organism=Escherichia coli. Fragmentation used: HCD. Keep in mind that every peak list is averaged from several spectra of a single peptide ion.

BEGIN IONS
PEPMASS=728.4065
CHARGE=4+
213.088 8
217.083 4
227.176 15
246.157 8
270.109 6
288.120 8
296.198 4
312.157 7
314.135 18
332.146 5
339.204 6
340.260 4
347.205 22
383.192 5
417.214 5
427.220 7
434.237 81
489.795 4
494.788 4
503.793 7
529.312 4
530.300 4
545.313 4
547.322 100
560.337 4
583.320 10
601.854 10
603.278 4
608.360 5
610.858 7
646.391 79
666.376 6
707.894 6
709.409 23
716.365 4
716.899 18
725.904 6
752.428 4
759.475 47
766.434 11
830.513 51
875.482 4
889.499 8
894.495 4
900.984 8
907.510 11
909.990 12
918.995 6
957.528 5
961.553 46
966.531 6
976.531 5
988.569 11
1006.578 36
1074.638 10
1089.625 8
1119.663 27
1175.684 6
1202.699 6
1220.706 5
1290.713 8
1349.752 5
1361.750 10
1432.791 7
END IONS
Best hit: ILLMHTPTVLTETVADTLMALVLSTAR
Reliability: high
Formula: C129H224N32O39S2; Matched intensity: 88%; Bond coverage: 22 of 26; From protein: Glyoxylate/hydroxypyruvate reductase B (ghrB, P37666); Protein positions: 90-116; Taxon: Escherichia coli; Residues the ladder does not order: M4-H5, P7-T8, A26-R27
Matched peaks:
547.322: y(5)
434.237: y(4)
646.391: y(6)
830.513: y(8)
759.475: y(7)
961.553: y(9)
1006.578: b(9)
1119.663: b(10)
709.409: b(6)
347.205: y(3)
716.899: b(13)-18(2+)
314.135: TET-18 internal
227.176: b(2)
909.990: b(17)-18(2+)
907.510: b(8)
988.569: b(9)-18
766.434: b(14)-18(2+)
601.854: b(11)-18(2+)
1361.750: y(13)
1074.638: y(10)
288.120: ADT internal
246.157: y(2)
889.499: b(8)-18
1290.713: y(12)
610.858: b(11)(2+)
503.793: b(9)(2+)
1432.791: b(13)-18
918.995: b(17)(2+)
725.904: b(13)(2+)
270.109: ADT-18 internal
666.376: b(12)-18(2+)
966.531: b(18)-18(2+)
1175.684: y(11)
1202.699: b(11)-18
608.360: b(5)
332.146: TET internal
1220.706: b(11)
417.214: y(4)-17
1349.752: b(12)
530.300: y(5)-17
560.337: b(10)(2+)
494.788: b(9)-18(2+)
340.260: b(3)
217.083: DT internal
529.312: y(5)-18